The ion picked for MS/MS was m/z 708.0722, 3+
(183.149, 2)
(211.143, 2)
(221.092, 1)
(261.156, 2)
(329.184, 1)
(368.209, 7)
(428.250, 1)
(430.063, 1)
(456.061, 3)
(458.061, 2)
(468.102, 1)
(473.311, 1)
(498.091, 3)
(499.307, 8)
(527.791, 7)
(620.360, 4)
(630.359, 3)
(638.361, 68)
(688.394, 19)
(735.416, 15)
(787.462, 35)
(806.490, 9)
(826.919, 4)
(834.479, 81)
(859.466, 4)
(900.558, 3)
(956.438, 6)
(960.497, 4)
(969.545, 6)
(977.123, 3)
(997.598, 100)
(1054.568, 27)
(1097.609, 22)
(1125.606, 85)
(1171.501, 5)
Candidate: RPVVADPVYGAPIVSQLVNK (confidence 0.99)
PTMs: none; Elemental formula: C97H160N26O27; Precursor mass error: +0.1 ppm; Matched intensity: 92%; From protein: Small ribosomal subunit protein uS7 (rpsG, A0AAI9ELH5); Location: 10-29; Order not shown by the fragments: R1-D6, Y9-G10, S15-Q16, L17-V18, N19-K20
Annotated peaks:
y2: 261.156
y4: 473.311
y6: 688.394
y7: 787.462
y8: 900.558
y9: 997.598
y9^2: 499.307
b6: 638.361
b7: 735.416
b7^2: 368.209
b8: 834.479
b10: 1054.568
b10^2: 527.791
b11: 1125.606
b6-H2O: 620.360
a8: 806.490
a11: 1097.609
PI-CO internal: 183.149
PI internal: 211.143
YG internal: 221.092
SQL internal: 329.184
IVSQ internal: 428.250

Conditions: The sample originates from Clavibacter nebraskensis NCPPB 2581. Experimental condition: material: bacterial secretome; strain: DOAB232 (weakly aggressive); medium: tomato xylem sap (non-host). Digestion protease: trypsin. Spectrometer: Q Exactive.